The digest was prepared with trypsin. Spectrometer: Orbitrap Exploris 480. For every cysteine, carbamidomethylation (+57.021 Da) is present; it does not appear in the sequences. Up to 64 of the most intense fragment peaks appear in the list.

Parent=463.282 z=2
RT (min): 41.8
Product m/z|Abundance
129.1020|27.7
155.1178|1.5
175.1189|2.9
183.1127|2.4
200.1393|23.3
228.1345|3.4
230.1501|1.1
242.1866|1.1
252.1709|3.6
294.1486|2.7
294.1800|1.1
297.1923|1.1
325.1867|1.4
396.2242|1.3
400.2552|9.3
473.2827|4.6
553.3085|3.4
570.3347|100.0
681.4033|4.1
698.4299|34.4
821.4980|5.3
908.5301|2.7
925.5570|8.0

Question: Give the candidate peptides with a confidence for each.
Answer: NIKPGAVAR, firm, 99%

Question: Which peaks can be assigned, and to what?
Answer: [(175.1189, "y1"), (200.1393, "a2"), (228.1345, "b2"), (242.1866, "int. IK"), (325.1867, "int. PGAV"), (396.2242, "int. PGAVA"), (473.2827, "y5"), (553.3085, "y6-NH3"), (570.3347, "y6"), (681.4033, "y7-NH3"), (698.4299, "y7"), (925.5570, "precursor")]